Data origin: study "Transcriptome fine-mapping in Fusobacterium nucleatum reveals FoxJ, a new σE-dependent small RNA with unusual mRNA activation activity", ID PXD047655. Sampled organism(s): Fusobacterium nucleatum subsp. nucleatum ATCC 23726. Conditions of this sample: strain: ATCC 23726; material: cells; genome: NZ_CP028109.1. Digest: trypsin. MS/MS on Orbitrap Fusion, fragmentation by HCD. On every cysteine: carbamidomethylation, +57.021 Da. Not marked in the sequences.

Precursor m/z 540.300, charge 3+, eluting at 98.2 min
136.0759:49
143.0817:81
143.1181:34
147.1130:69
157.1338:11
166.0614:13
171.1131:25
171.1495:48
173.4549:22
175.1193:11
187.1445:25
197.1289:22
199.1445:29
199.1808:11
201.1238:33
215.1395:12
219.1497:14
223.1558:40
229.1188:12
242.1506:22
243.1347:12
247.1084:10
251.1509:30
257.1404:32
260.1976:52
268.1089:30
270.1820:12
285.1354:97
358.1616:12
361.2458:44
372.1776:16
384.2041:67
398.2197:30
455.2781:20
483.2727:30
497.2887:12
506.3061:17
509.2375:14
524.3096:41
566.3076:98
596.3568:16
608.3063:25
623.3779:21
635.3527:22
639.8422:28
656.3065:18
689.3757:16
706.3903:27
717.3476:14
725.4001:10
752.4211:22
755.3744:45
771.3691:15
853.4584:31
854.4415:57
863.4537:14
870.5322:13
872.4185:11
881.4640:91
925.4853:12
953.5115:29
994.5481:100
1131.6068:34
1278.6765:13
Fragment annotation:
| m/z | ion |
|---|---|
| 147.1130 | y(1) |
| 260.1976 | y(2) |
| 361.2458 | y(3) |
| 524.3096 | y(4) |
| 623.3779 | y(5) |
| 752.4211 | y(6) |
| 881.4640 | y(7) |
| 994.5481 | y(8) |
| 1131.6068 | y(9) |
| 566.3076 | y(9)++ |
| 1278.6765 | y(10) |
| 639.8422 | y(10)++ |
| 689.3757 | y(11)++ |
| 143.0817 | b(2) |
| 242.1506 | b(3) |
| 863.4537 | y(7)-H2O |
| 143.1181 | int(AV-CO) |
| 171.1131 | int(AV) |
| 171.1495 | int(VV-CO) |
| 187.1445 | int(TL-CO) |
| 197.1289 | int(TL-H2O) |
| 199.1445 | int(VV) |
| 201.1238 | int(EV-CO) |
| 215.1395 | int(TL) |
| 223.1558 | int(HI-CO) |
| 229.1188 | int(EV) |
| 243.1347 | int(IE) |
| 251.1509 | int(HI) |
| 257.1404 | int(FH-CO) |
| 270.1820 | int(AVV) |
| 285.1354 | int(FH) |
| 358.1616 | int(EEV) |
| 372.1776 | int(IEE) |
| 384.2041 | int(VFH) |
| 398.2197 | int(FHI) |
| 483.2727 | int(VVFH) |
| 497.2887 | int(VFHI) |
| 509.2375 | int(HIEE) |
| 136.0759 | immonium Y |
Sequence: AAVVFHIEEVYTLK - confident, 99%
Elemental formula: C77H119N17O21
Source protein: Pyridoxamine 5'-phosphate oxidase family protein (pdxH2, D5RCF9)
Taxon: Fusobacterium nucleatum
Neutral mass: 1617.878 Da